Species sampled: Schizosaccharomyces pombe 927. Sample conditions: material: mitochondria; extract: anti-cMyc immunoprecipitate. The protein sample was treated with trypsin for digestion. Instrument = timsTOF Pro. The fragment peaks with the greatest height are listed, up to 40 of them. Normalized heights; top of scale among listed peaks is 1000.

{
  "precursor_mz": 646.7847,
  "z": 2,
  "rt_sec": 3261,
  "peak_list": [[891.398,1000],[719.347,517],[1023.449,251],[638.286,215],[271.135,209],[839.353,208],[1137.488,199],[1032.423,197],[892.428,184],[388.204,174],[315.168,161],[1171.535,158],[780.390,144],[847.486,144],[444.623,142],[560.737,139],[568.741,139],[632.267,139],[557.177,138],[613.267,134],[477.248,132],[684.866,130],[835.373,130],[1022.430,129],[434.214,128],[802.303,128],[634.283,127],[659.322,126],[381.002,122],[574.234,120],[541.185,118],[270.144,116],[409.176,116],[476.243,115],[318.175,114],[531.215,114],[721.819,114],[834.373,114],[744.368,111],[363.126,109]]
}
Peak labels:
ion	m/z
y4+	476.243
y6+	719.347
y7+	834.373
y8+	891.398
y9+	1022.430
y10++	568.741
b6+	574.234
y7-NH3++	409.176
parent-NH3++	638.286
Suggested sequence: GVNMGDGWETAR [secure, 99%]
Molecular formula: C53H81N17O19S
Organism: Schizosaccharomyces pombe
Observed mass: 1291.555 Da